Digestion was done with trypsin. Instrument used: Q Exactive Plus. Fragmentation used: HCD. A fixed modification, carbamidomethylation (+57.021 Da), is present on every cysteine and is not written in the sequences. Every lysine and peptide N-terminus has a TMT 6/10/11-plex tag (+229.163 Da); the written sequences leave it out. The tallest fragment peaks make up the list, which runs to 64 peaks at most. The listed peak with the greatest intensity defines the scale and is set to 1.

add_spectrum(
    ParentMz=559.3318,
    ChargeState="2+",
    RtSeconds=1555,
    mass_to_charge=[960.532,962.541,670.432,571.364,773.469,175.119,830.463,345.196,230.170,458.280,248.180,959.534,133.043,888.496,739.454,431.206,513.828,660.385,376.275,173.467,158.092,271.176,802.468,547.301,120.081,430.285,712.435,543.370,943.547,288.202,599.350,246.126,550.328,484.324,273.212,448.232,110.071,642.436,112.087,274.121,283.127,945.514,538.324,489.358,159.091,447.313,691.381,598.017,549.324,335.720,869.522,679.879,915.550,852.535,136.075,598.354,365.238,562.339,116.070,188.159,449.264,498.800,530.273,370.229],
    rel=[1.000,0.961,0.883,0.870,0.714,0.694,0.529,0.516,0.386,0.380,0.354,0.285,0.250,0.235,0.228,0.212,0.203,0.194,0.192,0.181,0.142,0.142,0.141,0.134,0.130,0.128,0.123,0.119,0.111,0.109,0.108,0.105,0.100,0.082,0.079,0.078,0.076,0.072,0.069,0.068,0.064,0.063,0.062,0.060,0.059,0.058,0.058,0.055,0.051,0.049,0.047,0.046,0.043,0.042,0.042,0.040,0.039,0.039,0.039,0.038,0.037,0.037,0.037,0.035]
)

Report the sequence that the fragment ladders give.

The precursor's neutral mass is 1116.649 Da, given m/z 559.3318 and charge 2+.

We read the y series from the C-terminus, starting from water plus a proton (19.018):
y1 175.119: +156.101 = R
y2 288.202: +113.083 = L/I
y3 448.232: +160.030 = C(+57.02)
y4 547.301: +99.069 = V
y5 660.385: +113.084 = L/I
y6 773.469: +113.084 = L/I
The whole peptide (MH+) lies 344.19 above the last y ion, matching D with the terminal +229.16

b series, N-terminal end first, starting from the mass of a proton (1.007):
b1 345.196: +344.189 = D with the terminal +229.16
b2 458.280: +113.084 = L/I
b3 571.364: +113.084 = L/I
b4 670.432: +99.068 = V
b5 830.463: +160.031 = C(+57.02)
b6 943.547: +113.084 = L/I
Step from the last b ion to MH+ less water: 156.10 = R

The peptide comes out as DLLVCLR, calculated mass 1116.653 Da. The steps do not tell L from I, so the letters chosen there are not shown by the ladders.

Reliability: very strong, 99%
Interpreted peaks: 175.119 -> y_1, 288.202 -> y_2, 448.232 -> y_3, 547.301 -> y_4, 660.385 -> y_5, 773.469 -> y_6, 345.196 -> b_1, 458.280 -> b_2, 571.364 -> b_3, 670.432 -> b_4, 830.463 -> b_5, 943.547 -> b_6, 158.092 -> y_1-NH3, 271.176 -> y_2-NH3, 431.206 -> y_3-NH3, 530.273 -> y_4-NH3, 430.285 -> a_2, 543.370 -> a_3, 642.436 -> a_4, 802.468 -> a_5, 915.550 -> a_6, 550.328 -> precursor-H2O++, 246.126 -> internal CL-CO, 274.121 -> internal CL, 112.087 -> imm R-NH3, 133.043 -> imm C(cam), 230.170 -> intact tag